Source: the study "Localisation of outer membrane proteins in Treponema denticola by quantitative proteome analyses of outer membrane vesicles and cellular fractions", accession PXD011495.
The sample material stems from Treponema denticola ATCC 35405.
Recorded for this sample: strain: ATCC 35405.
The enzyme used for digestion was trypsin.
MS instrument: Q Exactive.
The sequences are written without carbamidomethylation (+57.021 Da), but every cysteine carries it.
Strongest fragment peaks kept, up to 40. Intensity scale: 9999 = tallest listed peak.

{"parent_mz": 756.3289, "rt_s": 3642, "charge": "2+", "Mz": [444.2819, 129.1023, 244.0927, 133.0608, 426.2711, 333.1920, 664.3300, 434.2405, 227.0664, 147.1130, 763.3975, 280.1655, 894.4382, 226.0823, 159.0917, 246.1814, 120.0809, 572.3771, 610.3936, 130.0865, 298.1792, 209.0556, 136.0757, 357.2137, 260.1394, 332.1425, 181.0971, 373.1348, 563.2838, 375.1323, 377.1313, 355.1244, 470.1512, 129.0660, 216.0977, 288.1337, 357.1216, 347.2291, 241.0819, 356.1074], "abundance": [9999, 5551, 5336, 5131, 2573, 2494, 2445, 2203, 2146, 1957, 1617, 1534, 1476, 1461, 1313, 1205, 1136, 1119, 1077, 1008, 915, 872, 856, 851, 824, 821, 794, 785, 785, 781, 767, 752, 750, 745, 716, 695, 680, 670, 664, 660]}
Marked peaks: {"147.1130": "y(1) +K", "333.1920": "y(2) +W", "434.2405": "y(3) +T", "563.2838": "y(4) +E", "664.3300": "y(5) +T", "763.3975": "y(6) +V", "894.4382": "y(7) +M", "244.0927": "b(2) +DQ", "373.1348": "b(3) +E", "129.1023": "y(1)-H2O", "130.0865": "y(1)-NH3", "226.0823": "b(2)-H2O", "227.0664": "b(2)-NH3", "355.1244": "b(3)-H2O", "356.1074": "b(3)-NH3", "470.1512": "b(4)-NH3", "216.0977": "a(2)", "260.1394": "internal TW-CO", "288.1337": "internal TW", "332.1425": "internal TET", "357.1216": "internal ENM-H2O", "375.1323": "internal ENM", "377.1313": "internal NMM", "159.0917": "immonium W"}
Suggested sequence: DQENMMVTETWK
Probability correct: 99%
Other contenders: none in contention
Mods: none
Intensity explained: 56%
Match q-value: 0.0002
Protein match: Lipoprotein (TDE_1693, Q73M18)
Residues: 203-214
Organism: Treponema denticola
Precursor neutral mass: 1510.643 Da